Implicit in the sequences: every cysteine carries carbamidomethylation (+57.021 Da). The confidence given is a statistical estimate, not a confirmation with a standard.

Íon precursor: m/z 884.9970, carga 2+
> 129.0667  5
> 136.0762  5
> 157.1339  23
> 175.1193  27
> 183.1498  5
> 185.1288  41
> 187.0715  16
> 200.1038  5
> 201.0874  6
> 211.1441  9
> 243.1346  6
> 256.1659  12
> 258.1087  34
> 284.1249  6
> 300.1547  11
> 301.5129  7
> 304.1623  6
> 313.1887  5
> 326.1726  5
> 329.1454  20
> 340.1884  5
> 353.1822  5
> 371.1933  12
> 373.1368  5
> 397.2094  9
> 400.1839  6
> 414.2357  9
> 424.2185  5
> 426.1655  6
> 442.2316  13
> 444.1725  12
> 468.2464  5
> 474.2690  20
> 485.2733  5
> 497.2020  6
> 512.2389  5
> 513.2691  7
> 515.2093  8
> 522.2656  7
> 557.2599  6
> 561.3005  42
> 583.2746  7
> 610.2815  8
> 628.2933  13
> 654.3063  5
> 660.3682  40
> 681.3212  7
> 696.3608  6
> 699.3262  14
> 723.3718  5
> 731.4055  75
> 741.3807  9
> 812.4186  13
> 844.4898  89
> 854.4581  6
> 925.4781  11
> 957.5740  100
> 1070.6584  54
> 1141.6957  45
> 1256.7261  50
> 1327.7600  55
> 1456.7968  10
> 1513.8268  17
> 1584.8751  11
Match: LAAGEADALLLAVSGLER
Conf.: very strong, 99%
Other contenders: nothing close
Formula: C77H133N21O26
Monoisotopic mass: 1767.9731 Da
Precursor mass error: +3.6 ppm
Bond coverage: 15 of 17
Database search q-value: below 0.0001
Measured neutral mass: 1767.979 Da
Order not fixed by the main ion series: L1-A2, G15-L16
Annotated peaks: 129.07 = int AG | 157.13 = a2 | 175.12 = y1 | 185.13 = b2 | 187.07 = int GE | 200.10 = int AAG | 201.09 = int EA | 243.13 = int LE | 256.17 = b3 | 258.11 = int AGE | 300.15 = int DAL | 304.16 = y2 | 313.19 = b4 | 329.15 = int AAGE | 371.19 = int ADAL | 373.14 = int GEAD | 414.24 = a5 | 424.22 = b5-H2O | 442.23 = b5 | 474.27 = y4 | 485.27 = a6 | 513.27 = b6 | 561.30 = y5 | 610.28 = b7-H2O | 628.29 = b7 | 660.37 = y6 | 681.32 = b8-H2O | 699.33 = b8 | 731.41 = y7 | 812.42 = b9 | 844.49 = y8 | 957.57 = y9 | 1070.66 = y10 | 1141.70 = y11 | 1256.73 = y12 | 1327.76 = y13 | 1456.80 = y14 | 1513.83 = y15 | 1584.88 = y16

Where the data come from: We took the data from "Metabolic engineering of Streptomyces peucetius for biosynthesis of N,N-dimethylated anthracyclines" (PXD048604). Material from Streptomyces peucetius subsp. caesius was analysed. enzyme=trypsin. How were the spectra acquired? On Q Exactive HF, using HCD.